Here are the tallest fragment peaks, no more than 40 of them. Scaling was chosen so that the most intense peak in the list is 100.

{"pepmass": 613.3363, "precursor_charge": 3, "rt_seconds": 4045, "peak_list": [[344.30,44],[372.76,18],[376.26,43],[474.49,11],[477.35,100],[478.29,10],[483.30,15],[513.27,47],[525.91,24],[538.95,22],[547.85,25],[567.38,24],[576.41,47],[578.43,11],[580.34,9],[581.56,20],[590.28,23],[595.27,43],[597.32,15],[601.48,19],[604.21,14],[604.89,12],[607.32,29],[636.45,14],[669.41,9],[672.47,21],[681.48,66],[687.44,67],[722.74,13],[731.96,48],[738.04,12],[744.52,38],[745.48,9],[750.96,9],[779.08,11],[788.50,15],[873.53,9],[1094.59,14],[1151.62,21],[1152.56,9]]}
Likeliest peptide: DFTDEK[TMT6plex]EGPITK[TMT6plex], near certain, 99%
Calculated monoisotopic mass: 1836.9875 Da
Precursor mass error: -0.2 ppm
Intensity explained: 71%
Bonds covered: 7 of 11
Protein: AT-rich interactive domain-containing protein 2 (ARID2, Q68CP9)
Position in protein: 1755-1766
Protein's organism: Homo sapiens
Observed mass: 1836.987 Da
Order not shown by the fragments: D1-F2, D4-K6, P9-I10
Marked peaks: 376.26 y1 +K[TMT6plex] | 477.35 y2 +T | 687.44 y4 +PI | 344.30 y4 2+ | 744.52 y5 +G | 372.76 y5 2+ | 873.53 y6 +E | 738.04 y9 2+ +DEK[TMT6plex] | 788.50 y10 2+ +T | 483.30 b6 2+ | 1094.59 b7 +E | 547.85 b7 2+ | 1151.62 b8 +G | 576.41 b8 2+ | 681.48 b10 2+ +PI | 731.96 b11 2+ +T | 669.41 y4-H2O | 474.49 b6-H2O 2+ | 538.95 b7-H2O 2+ | 567.38 b8-H2O 2+ | 672.47 b10-H2O 2+ | 590.28 y3 or b5-H2O | 478.29 y2 13C | 745.48 y5 13C | 1152.56 b8 13C

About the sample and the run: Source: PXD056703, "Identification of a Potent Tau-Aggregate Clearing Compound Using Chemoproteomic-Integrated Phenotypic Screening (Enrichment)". Sample species: Homo sapiens. The proteins underwent trypsin digestion. The fragmentation method was CID, and the measurements were made on Orbitrap Fusion Lumos. The fragment scans are low resolution (about ±0.5 m/z).